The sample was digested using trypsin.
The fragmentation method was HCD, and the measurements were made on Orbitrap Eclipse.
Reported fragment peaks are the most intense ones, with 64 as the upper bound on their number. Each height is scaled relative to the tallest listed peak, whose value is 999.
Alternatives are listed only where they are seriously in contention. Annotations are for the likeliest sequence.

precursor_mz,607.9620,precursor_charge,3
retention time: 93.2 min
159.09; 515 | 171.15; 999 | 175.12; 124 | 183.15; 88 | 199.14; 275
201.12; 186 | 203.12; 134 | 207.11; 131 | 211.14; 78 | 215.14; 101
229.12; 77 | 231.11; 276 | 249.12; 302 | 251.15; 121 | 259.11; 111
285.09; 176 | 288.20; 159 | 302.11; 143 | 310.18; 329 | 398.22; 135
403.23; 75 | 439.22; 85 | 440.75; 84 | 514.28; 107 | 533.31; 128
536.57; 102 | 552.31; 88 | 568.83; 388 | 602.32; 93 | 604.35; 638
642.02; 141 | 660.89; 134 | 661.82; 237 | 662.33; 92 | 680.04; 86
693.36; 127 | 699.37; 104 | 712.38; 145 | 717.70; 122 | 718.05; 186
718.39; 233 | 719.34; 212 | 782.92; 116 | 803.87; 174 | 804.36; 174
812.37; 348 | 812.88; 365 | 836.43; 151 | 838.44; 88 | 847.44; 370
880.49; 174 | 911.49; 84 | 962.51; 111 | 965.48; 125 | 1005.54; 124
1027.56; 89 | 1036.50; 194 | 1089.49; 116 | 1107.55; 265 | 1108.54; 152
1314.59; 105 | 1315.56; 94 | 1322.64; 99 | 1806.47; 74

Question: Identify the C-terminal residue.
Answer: It is lysine (K).

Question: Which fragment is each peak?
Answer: 171.15 -> a2, 159.09 -> imm. W, 812.37 -> y13++, 310.18 -> y2, 199.14 -> b2, 1107.55 -> y9, 661.82 -> y11++, 719.34 -> y12++, 1036.50 -> y8, 803.87 -> y13-NH3++, 836.43 -> y6, 398.22 -> int. HFL, 965.48 -> y7, 699.37 -> y5, 1322.64 -> y11, 552.31 -> y4, 439.22 -> y3

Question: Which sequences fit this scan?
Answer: VVWDSQAAEHFLEYK (0.99)

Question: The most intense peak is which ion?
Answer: The signal at m/z 171.15 is annotated a2: the first 2 residues (VV), charge 1+, minus CO.

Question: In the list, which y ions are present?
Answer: y2, y3, y4, y5, y6, y7, y8, y9, y11, y12 and y13.

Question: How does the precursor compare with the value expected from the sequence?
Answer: The calculated m/z equals 607.9651; accordingly, the error equals -5.0 ppm.